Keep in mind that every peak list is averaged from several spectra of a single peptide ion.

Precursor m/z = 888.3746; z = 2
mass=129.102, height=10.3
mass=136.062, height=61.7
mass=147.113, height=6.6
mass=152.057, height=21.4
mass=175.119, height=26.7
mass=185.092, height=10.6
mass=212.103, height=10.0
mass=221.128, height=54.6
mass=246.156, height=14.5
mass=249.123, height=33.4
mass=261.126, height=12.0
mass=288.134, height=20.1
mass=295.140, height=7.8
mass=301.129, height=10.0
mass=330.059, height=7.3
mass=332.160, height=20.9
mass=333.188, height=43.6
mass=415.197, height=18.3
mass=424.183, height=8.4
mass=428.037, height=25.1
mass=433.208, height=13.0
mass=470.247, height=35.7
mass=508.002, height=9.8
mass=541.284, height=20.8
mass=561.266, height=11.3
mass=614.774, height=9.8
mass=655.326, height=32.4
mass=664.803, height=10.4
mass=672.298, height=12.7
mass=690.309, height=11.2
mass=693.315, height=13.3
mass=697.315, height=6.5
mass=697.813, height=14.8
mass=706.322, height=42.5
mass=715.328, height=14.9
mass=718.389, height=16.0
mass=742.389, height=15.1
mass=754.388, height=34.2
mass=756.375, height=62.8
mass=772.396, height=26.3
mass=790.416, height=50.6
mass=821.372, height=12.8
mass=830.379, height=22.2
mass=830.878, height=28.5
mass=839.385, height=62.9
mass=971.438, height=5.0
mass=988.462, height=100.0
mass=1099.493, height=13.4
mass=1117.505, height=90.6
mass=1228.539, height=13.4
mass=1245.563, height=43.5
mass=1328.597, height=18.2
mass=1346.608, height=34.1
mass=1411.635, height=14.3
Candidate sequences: {"TFTT(ph)QETMTNAHSAR": "75%", "TFT(ph)TQETMTNAHSAR": "20%"}
Fragment assignments, assuming the first: 175.12 y1+; 246.16 y2+; 333.19 y3+; 470.25 y4+; 541.28 y5+; 655.33 y6+; 756.38 y7+; 988.46 y9+; 1117.51 y10+; 1245.56 y11+; 249.12 b2+; 971.44 y9-NH3+; 1099.49 y10-H2O+; 1228.54 y11-NH3+; 614.77 y11-NH3++; 1328.60 y12-H3PO4+; 664.80 y12-H3PO4++; 715.33 y13-H3PO4++; 332.16 b3-H2O+; 433.21 b4-H3PO4+; 561.27 b5-H3PO4+; 690.31 b6-H3PO4+; 221.13 a2+; 839.39 parent-H3PO4++

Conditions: The sample originates from Escherichia coli. The spectra were recorded with HCD fragmentation.